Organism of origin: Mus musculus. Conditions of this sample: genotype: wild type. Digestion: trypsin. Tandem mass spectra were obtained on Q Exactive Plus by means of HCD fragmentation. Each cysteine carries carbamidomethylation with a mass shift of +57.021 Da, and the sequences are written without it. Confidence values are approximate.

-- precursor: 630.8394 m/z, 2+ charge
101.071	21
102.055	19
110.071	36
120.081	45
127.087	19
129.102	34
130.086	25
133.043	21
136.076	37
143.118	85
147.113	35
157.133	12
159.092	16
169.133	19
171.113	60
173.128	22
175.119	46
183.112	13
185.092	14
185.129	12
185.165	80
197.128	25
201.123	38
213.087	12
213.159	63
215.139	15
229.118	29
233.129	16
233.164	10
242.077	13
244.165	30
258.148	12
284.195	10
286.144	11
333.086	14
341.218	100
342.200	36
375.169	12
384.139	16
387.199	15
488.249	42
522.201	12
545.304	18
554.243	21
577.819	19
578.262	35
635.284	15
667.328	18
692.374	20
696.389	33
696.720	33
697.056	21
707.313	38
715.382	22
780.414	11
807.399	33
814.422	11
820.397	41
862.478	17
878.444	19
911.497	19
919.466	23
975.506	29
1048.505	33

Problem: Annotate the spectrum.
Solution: a2 185.165 | b2 213.159 | y1 175.119 | y7 820.397 | y6 707.313 | b3 342.200 | y9 1048.505 | y8 919.466 | Imm-C(cam) 133.043 | Imm-E 102.055

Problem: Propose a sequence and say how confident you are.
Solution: LVEVLEGVCSR (prob. 90%)